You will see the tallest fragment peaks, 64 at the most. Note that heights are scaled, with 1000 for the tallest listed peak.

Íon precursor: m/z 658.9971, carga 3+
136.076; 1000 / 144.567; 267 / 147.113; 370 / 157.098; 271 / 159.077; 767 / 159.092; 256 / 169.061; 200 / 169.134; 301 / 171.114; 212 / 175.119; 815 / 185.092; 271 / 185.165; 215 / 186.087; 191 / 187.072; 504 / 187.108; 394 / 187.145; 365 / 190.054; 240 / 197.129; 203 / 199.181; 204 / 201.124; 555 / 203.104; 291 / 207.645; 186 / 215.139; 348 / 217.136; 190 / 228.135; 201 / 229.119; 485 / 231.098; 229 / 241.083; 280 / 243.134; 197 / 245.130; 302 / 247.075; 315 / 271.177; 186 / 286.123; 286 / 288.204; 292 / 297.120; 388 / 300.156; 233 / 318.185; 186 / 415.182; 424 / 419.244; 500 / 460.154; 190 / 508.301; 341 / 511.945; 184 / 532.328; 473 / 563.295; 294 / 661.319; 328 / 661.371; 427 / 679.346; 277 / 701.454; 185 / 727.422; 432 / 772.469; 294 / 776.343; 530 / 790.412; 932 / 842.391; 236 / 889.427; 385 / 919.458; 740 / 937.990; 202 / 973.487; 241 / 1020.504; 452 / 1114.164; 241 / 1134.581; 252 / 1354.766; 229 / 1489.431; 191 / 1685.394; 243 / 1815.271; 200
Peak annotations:
y1 +R 175.119
y2 +I 288.204
y3 +M 419.244
y4 +I 532.328
y5 +E 661.371
y6 +E 790.412
y7 +E 919.458
y8 +T 1020.504
b2 +DA 187.072
b3 +L 300.156
b4 +D 415.182
b8 842.391
y2-NH3 271.177
b2-H2O 169.061
a2 159.077
Rank 1: DALDLEGQLTEEEIMIR (99%)
PTMs: none | Mass error: +4.0 ppm | Protein match: Glutaryl-CoA dehydrogenase, mitochondrial (gcdha, A0A8C4GUT2) | Position in protein: 59-75 | Species: Dicentrarchus labrax | Observed mass: 1973.969 Da | Stretches of unproven order: D1-A2, L5-Q8

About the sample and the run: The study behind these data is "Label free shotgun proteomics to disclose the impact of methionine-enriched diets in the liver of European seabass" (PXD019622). Species of origin: Dicentrarchus labrax. Sample details: material: liver; time: 85 days of feeding. The digesting enzyme was trypsin. Analysis was carried out on Q Exactive.